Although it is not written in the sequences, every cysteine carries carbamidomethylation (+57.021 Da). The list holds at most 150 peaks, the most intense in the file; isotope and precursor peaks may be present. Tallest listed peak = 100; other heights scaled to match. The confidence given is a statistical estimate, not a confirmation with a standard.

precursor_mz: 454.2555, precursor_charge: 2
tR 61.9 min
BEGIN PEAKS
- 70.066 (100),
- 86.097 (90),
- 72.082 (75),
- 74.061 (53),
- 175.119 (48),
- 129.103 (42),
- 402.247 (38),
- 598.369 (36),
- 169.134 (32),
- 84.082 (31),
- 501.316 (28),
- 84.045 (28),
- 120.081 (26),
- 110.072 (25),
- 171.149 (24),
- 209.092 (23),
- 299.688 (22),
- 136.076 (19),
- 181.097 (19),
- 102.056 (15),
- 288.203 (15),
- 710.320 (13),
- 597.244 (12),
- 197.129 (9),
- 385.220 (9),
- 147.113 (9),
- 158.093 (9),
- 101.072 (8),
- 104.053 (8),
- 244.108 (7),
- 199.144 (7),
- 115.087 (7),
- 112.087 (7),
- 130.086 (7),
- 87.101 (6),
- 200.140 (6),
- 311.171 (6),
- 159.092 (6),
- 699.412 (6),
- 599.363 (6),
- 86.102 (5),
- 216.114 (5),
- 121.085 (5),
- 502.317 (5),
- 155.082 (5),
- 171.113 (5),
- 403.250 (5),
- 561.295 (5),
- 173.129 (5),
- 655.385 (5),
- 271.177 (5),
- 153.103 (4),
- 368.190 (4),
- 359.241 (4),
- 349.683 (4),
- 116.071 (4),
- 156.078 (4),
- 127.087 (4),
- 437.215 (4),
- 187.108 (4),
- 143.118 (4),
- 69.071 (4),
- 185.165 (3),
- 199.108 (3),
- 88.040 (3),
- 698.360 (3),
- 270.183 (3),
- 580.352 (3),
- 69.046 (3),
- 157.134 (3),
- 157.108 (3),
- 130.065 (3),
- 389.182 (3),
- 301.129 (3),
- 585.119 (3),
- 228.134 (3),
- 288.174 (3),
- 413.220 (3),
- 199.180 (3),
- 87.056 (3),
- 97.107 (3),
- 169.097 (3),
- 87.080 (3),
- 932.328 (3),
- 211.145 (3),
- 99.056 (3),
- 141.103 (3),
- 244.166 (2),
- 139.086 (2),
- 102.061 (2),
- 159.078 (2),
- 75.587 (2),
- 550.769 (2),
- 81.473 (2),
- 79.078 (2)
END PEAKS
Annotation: 175.119 y1 +R, 288.203 y2 +I, 402.247 y3 +N, 501.316 y4 +V, 598.369 y5 +P, 299.688 y5²⁺, 699.412 y6 +T, 209.092 b2 +[-17.0265]-QP, 157.108 y1-H2O, 158.093 y1-NH3, 271.177 y2-NH3, 385.220 y3-NH3, 389.182 b4-H2O, 84.045 a1, 181.097 a2, 169.134 PV-CO internal, 171.113 PT-CO internal, 197.129 PV internal, 199.108 PT internal, 200.140 NI-CO internal, 228.134 NI internal, 311.171 PVN internal, 70.066 imm P, 72.082 imm V, 74.061 imm T, 86.097 imm L/I, 87.056 imm N, 101.072 imm Q, 112.087 imm R-NH3, 403.250 y3+i, 502.317 y4+i
Ranked matches:
* [-17.0265]-QPTPVNIR [very high, 99%]
Modified residues: cyclisation to pyroglutamate on the N-terminus
Theoretical neutral mass: 906.4923 Da
Taxon: Homo sapiens
Observed mass: 906.496 Da

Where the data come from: Origin (species): Homo sapiens. The digestion used trypsin. The peptide ions were fragmented by HCD; the mass spectrometer was Q Exactive.